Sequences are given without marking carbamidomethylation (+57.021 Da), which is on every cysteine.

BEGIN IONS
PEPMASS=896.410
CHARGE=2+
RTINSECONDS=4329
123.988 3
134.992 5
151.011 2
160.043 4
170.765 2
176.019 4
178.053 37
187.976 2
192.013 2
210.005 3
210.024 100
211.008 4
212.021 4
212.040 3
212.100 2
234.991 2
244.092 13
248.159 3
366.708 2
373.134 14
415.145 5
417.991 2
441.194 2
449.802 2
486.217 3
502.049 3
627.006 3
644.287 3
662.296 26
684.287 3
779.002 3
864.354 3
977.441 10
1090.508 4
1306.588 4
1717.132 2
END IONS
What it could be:
1) NEELSEILSDPSDDTK (0.99)
Modifications: none; Molecular formula: C73H118N18O34; Calculated monoisotopic mass: 1790.8058 Da; Matched intensity: 30%; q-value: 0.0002; Source protein: Desmoplakin (DSP, P15924); Location: 2398-2413; Observed mass: 1790.805 Da; Peptide ends: one end was not made by the enzyme; Order not shown by the fragments: N1-E2, S5-I7, S9-D10, P11-D14, T15-K16
Explained peaks: 244.092 -> b2, 248.159 -> y2, 373.134 -> b3, 415.145 -> int. DPSD, 486.217 -> b4, 644.287 -> y6-H2O, 662.296 -> y6, 684.287 -> b6-H2O, 864.354 -> y8, 977.441 -> y9, 1306.588 -> y12

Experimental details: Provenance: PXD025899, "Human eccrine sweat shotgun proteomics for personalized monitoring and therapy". The specimen is from Homo sapiens. Cleavage enzyme: trypsin. The fragmentation method was HCD, and the measurements were made on Q Exactive Plus.